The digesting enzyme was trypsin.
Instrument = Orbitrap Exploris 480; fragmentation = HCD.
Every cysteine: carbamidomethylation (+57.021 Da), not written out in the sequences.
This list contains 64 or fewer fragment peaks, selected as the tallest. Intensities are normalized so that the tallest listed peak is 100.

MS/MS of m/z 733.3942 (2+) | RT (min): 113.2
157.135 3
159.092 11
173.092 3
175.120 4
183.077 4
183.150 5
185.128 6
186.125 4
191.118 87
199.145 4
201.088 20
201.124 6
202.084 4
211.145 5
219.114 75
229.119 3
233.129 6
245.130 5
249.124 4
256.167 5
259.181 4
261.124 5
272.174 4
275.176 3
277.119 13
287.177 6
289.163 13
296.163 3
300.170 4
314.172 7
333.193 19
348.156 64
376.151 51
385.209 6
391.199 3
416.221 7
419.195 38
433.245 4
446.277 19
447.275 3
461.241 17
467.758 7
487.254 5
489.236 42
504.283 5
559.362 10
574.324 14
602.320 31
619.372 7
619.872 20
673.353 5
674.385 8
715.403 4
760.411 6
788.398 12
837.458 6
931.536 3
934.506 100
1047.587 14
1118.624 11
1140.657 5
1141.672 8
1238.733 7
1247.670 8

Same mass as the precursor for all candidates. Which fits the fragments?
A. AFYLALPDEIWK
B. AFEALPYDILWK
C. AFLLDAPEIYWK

Answer: B, AFEALPYDILWK.

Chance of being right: 99%
Ions assigned:
y2	333.193
y3	446.277
y4	559.362
y5	674.385
y6	837.458
y7	934.506
y7(2+)	467.758
y8	1047.587
y9	1118.624
y10	1247.670
b2	219.114
b3	348.156
b4	419.195
a2	191.118
a4	391.199
internal AL-28	157.135
internal EA-28	173.092
internal EA-18	183.077
internal LP-28	183.150
internal AL	185.128
internal EA	201.088
internal DI-28	201.124
internal LP	211.145
internal DI	229.119
internal PY-28	233.129
internal FE-28	249.124
internal PY	261.124
internal LW-28	272.174
internal FE	277.119
internal EAL-18	296.163
internal LW	300.170
internal EAL	314.172
internal PYD	376.151
internal FEAL	461.241
internal LPYD	489.236
internal PYDIL	602.320
internal PYDILW	788.398
imm W	159.092